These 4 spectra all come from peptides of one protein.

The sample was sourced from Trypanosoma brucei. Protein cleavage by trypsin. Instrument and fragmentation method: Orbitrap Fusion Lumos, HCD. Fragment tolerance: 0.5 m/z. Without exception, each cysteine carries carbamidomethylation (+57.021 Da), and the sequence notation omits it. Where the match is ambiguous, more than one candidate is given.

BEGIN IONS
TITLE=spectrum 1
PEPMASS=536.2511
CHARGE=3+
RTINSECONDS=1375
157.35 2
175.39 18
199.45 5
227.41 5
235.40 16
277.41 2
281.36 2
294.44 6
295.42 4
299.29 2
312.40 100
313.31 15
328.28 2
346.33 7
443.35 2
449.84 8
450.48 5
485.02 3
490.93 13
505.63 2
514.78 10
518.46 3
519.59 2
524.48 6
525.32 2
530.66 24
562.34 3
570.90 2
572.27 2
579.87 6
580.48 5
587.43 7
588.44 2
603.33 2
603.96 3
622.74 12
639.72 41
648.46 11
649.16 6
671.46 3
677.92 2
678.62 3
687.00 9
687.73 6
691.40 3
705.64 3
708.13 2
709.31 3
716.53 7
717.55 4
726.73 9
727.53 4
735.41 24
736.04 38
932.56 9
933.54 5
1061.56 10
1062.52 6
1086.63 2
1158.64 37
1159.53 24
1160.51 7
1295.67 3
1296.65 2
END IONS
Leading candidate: HPETDEARFPDHR - secure
Assignments: y1 (175.39) | b2 (235.40) | y2 (312.40) | y7++ (449.84) | y12+++ (490.93) | y4 (524.48) | y4 isotope (525.32) | precursor-H2O+++ (530.66) | b5-H2O (562.34) | b5 (580.48) | y10++ (622.74) | b11-H2O++ (639.72) | b11++ (648.46) | y5 (671.46) | y11++ (687.00) | b6-H2O (691.40) | b12-H2O++ (708.13) | b6 (709.31) | y12-H2O++ (726.73) | y12++ (735.41) | b11 (1295.67) | b11 isotope (1296.65)

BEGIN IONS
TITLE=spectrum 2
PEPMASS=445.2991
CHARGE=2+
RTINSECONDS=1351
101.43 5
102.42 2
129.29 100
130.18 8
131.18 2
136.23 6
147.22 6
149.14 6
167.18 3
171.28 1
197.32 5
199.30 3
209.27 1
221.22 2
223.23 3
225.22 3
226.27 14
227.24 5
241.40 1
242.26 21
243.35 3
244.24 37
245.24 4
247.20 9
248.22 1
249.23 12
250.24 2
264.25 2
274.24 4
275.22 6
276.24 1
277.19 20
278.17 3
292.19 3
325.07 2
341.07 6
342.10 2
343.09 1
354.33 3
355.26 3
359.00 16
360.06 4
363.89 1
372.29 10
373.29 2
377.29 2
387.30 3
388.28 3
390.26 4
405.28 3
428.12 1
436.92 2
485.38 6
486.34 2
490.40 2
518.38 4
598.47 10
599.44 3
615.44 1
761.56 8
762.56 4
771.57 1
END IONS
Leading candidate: KYILKPK - secure
Assignments: y1-H2O (129.29) | imm Y (136.23) | y1 (147.22) | y2-H2O (226.27) | y2 (244.24) | b2-H2O (274.24) | b2-NH3 (275.22) | b2 (292.19) | y3-H2O (354.33) | y3-NH3 (355.26) | y3 (372.29) | y3 isotope (373.29) | b3-H2O (387.30) | b3 (405.28) | y4 (485.38) | y4 isotope (486.34) | b4 (518.38) | y5 (598.47) | y5 isotope (599.44) | y6 (761.56) | y6 isotope (762.56)

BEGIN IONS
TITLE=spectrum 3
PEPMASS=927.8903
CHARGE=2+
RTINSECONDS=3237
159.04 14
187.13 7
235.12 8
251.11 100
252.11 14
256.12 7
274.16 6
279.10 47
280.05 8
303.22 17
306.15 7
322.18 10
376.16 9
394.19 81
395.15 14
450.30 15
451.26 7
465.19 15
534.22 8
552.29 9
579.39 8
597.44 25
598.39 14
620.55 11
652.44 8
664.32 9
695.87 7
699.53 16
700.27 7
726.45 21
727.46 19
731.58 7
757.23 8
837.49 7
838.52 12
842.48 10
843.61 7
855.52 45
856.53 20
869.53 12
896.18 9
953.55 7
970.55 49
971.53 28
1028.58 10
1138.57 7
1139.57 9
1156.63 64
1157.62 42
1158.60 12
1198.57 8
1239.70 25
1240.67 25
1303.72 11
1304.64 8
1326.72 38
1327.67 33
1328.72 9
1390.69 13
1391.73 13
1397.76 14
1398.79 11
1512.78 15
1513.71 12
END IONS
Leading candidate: DYDASM[Oxidation]WDEEFFRK - secure
Assignments: imm W (159.04) | a2 (251.11) | b2 (279.10) | y2 (303.22) | b3-H2O (376.16) | b3 (394.19) | b3 isotope (395.15) | y3 (450.30) | b4 (465.19) | b5-H2O (534.22) | b5 (552.29) | y4-H2O (579.39) | y4 (597.44) | y9++ (652.44) | y10++ (695.87) | y5 (726.45) | y11++ (731.58) | y6-H2O (837.49) | y6-NH3 (838.52) | y6 (855.52) | y6 isotope (856.53) | y7-NH3 (953.55) | y7 (970.55) | y7 isotope (971.53) | y8-H2O (1138.57) | y8-NH3 (1139.57) | y8 (1156.63) | y8 isotope (1157.62) | y9 (1303.72) | y9 isotope (1304.64) | y10 (1390.69) | y10 isotope (1391.73)

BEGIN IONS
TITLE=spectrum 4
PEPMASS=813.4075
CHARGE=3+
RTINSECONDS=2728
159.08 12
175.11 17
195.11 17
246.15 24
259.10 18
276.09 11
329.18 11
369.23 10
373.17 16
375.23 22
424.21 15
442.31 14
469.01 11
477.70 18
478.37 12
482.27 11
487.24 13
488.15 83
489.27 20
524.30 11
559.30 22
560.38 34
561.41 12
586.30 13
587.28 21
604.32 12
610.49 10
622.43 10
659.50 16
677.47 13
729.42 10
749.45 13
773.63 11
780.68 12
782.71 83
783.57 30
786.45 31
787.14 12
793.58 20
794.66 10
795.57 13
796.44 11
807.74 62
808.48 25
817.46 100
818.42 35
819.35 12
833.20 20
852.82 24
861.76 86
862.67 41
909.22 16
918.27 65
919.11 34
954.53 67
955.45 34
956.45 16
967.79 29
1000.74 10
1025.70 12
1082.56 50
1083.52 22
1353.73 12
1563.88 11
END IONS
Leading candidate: QM[Oxidation]NDVLGTPLSALKHPETDEAR - secure
Assignments: y1 (175.11) | y2 (246.15) | b2-NH3 (259.10) | b2 (276.09) | b3-NH3 (373.17) | y3 (375.23) | y8++ (477.70) | b4-H2O (487.24) | b4-NH3 (488.15) | b4-NH3 isotope (489.27) | b5-H2O (586.30) | b5-NH3 or b11++ (587.28) | b5 (604.32) | b12++ (622.43) | y12++ (677.47) | y14-H2O++ (773.63) | y14++ (782.71) | precursor-H2O+++ (807.74) | y7 (817.46) | y7 isotope (818.42) | y15++ (833.20) | y16++ (861.76) | y17-H2O++ (909.22) | y17++ (918.27) | y8 (954.53) | y8 isotope (955.45) | y18++ (967.79) | y9 (1082.56) | y9 isotope (1083.52) | y12 (1353.73) | y14 (1563.88)

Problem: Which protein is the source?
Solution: Reiske iron-sulfur protein, mitochondrial (Tb09.211.4700, Q38D40).

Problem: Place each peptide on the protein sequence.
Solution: DYDASMWDEEFFRK (102-115), KYILKPK (115-121), QMNDVLGTPLSALKHPETDEAR (203-224), HPETDEARFPDHR (217-229).

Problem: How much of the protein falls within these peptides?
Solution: 47 of the 297 residues, or 16%.